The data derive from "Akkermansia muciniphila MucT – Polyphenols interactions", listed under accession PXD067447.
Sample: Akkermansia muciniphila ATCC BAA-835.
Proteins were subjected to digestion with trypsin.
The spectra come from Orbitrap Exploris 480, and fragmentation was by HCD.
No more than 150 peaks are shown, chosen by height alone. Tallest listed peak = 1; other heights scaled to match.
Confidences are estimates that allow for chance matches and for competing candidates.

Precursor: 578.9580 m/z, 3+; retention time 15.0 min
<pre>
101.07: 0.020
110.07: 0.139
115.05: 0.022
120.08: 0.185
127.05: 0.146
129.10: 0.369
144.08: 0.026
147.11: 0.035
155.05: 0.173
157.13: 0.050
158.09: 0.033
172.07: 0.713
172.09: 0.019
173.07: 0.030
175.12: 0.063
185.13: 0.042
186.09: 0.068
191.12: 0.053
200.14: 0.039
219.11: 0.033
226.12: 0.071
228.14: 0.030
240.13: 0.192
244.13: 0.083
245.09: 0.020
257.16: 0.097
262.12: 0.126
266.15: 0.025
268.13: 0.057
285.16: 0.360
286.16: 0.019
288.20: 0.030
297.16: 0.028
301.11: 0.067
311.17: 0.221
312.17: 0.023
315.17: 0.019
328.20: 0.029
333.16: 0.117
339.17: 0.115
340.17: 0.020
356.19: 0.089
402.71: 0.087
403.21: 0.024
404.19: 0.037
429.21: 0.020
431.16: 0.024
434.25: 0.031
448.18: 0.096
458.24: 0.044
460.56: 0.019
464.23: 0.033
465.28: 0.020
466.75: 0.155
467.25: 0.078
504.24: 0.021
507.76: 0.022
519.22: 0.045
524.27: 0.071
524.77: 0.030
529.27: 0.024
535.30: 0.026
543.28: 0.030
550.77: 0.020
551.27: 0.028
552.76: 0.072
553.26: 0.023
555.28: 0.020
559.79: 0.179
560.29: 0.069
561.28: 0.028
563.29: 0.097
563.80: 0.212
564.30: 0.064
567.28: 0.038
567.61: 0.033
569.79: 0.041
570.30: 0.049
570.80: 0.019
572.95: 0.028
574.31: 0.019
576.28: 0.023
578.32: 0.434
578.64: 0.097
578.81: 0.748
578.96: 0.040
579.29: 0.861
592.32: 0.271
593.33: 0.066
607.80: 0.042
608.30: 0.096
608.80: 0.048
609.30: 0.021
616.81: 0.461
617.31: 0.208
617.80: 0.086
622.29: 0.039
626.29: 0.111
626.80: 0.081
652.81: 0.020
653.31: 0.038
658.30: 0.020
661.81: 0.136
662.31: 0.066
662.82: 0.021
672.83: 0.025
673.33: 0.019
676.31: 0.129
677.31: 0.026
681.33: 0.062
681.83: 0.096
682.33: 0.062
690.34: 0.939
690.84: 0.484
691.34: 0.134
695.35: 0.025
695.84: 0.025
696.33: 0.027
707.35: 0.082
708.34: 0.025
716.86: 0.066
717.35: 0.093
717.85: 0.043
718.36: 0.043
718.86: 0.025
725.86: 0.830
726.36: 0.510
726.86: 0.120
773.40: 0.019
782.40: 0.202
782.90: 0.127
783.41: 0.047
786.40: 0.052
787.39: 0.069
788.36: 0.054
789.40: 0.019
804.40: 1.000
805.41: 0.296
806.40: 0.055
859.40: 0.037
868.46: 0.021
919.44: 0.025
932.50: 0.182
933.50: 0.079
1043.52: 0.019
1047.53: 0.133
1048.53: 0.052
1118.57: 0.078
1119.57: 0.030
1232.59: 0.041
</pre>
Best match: GNLAFNADKPDGTMRK (almost certain)
Modifications: none
Formula: C73H119N23O24S
Precursor error: +0.2 ppm
Share of listed intensity explained: 68%
Bonds covered: 13 of 15
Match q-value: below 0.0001
From protein: GDP-L-fucose synthase (fcl, B2URI8)
Position in protein: 309-324
Species: Akkermansia muciniphila
Precursor neutral mass: 1733.852 Da
Labelled peaks:
804.40,y_7
690.34,y_12^2
725.86,y_13^2
172.07,b_2
726.36,y_13^2 M+1
690.84,y_12^2 M+1
616.81,y_11^2
129.10,y_1-H2O
285.16,b_3
805.41,y_7 M+1
592.32,y_5
617.31,y_11^2 M+1
782.40,y_14^2
120.08,imm. F
932.50,y_8
559.79,y_10^2
155.05,b_2-NH3
466.75,y_8^2
691.34,y_12^2 M+2
1047.53,y_9
782.90,y_14^2 M+1
262.12,int FN
726.86,y_13^2 M+2
333.16,int AFN
339.17,b_4-NH3
257.16,a_3
681.83,y_12-NH3^2
448.18,int FNAD
608.30,y_11-NH3^2
717.35,y_13-NH3^2
356.19,b_4
402.71,y_7^2
244.13,int DK
707.35,y_6
933.50,y_8 M+1
1118.57,y_10
467.25,y_8^2 M+1
524.27,y_9^2
560.29,y_10^2 M+1
186.09,int NA
301.11,int NAD
716.86,y_13-H2O^2
593.33,y_5 M+1
682.33,y_12-NH3^2 M+1
681.33,y_12-H2O^2
268.13,b_3-NH3
806.40,y_7 M+2
191.12,int AF-CO
1048.53,y_9 M+1
157.13,int LA-CO
608.80,y_11-NH3^2 M+1
783.41,y_14^2 M+2
458.24,y_8-NH3^2
717.85,y_13-NH3^2 M+1
718.36,y_13-NH3^2 M+2
185.13,int LA
607.80,y_11-H2O^2
578.96,precursor^3
200.14,int NL-CO
404.19,int AFNA
147.11,y_1
158.09,int NA-CO
219.11,int AF
434.25,y_3
524.77,y_9^2 M+1
1119.57,y_10 M+1
228.14,int NL
173.07,b_2 M+1
328.20,a_4
551.27,y_10-NH3^2
572.95,precursor-H2O^3
144.08,a_2
535.30,y_4
718.86,y_13-NH3^2 M+3
403.21,y_7^2 M+1
609.30,y_11-NH3^2 M+2
429.21,int NADK
340.17,b_4-NH3 M+1
658.30,int PDGTMR
773.40,y_14-H2O^2
315.17,int ADK
286.16,b_3 M+1
574.31,y_5-H2O